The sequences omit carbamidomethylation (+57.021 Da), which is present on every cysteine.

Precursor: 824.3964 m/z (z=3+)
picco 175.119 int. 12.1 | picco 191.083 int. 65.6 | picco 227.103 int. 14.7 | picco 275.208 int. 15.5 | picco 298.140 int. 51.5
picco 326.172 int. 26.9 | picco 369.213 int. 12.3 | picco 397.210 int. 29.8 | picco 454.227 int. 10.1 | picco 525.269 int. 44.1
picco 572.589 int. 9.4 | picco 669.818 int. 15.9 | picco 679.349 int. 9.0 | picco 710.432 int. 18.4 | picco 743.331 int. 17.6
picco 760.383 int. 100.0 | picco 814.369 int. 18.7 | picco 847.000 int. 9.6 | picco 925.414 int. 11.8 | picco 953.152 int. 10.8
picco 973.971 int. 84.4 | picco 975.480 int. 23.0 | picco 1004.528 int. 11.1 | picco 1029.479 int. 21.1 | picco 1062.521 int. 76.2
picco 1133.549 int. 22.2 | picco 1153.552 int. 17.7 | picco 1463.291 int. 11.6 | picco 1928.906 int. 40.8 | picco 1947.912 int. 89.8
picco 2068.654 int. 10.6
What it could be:
1. APEVQPSTGTGGANAASGGSQQAGDKK (90%)
Mods: none
Calculated monoisotopic mass: 2470.1684 Da
Precursor mass error: -0.4 ppm
Share of listed intensity explained: 53%
Cleavages seen: 8 of 26
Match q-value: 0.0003
Source protein: Thermophilic serine proteinase (SRIMR7_10645, A0ABY3Z292)
Residues: 314-340
Species: Streptomyces rimosus
Fragment matches: {"973.971": "y22^2", "1062.521": "y11", "298.140": "b3", "525.269": "b5", "1928.906": "y22-18", "397.210": "b4", "326.172": "internal PEV", "975.480": "y10", "1133.549": "y12", "1029.479": "y23-17^2", "1153.552": "b13", "275.208": "y2", "227.103": "internal PE", "369.213": "a4"}

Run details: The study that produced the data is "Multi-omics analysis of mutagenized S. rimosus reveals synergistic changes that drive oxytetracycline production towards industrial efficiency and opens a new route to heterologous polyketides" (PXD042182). This one is from Streptomyces rimosus subsp. rimosus. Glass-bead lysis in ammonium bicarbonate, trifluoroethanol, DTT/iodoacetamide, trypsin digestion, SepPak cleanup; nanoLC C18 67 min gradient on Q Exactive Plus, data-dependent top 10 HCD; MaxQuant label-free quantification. Conditions of this sample: material: cells. The proteins had been digested by trypsin. Peaks come from MaxQuant's processed lists, in which most multiply charged fragments are given as 1+.